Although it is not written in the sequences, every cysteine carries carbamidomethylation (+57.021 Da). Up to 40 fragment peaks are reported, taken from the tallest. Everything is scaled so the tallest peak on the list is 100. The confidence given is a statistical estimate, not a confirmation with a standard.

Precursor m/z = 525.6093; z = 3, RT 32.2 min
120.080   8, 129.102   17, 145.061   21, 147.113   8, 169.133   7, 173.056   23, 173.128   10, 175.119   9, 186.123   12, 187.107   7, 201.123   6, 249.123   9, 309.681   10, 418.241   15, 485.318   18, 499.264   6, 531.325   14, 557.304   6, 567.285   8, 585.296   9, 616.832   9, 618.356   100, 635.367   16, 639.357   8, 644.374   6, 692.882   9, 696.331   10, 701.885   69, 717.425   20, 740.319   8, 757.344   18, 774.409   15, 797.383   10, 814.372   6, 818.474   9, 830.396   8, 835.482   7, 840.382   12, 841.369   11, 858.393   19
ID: [Carbamyl]-EGIREETVSLRKD
P(correct): 99%
Formula: C64H111N21O25; Monoisotopic mass: 1573.8060 Da; Share of listed intensity explained: 71%; Bond coverage: 8 of 12; Taxon: Homo sapiens; Precursor neutral mass: 1573.806 Da
Interpreted peaks:
- a1, 145.061
- b1, 173.056
- int. TV-CO, 173.128
- int. VS, 187.107
- int. TV, 201.123
- y5 2+, 309.681
- y3, 418.241
- int. SLRK, 485.318
- b4, 499.264
- y4, 531.325
- y10 2+, 616.832
- y5, 618.356
- y12-H2O 2+, 692.882
- y12 2+, 701.885
- y6, 717.425
- b6-NH3, 740.319
- b6, 757.344
- y7, 818.474
- a7, 830.396
- b7-H2O, 840.382
- b7-NH3, 841.369
- b7, 858.393

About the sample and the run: Sample species: Homo sapiens. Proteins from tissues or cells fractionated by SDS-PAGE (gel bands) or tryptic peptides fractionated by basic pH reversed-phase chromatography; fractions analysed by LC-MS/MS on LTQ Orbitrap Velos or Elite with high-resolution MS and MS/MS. Experimental condition: clinical group: histologically normal; time: fetal; material: ovary; extract: basic reversed-phase peptide fractionation; method: basic reversed-phase fractionation, LTQ Orbitrap Elite; fraction: 23. The peptide ions were fragmented by HCD.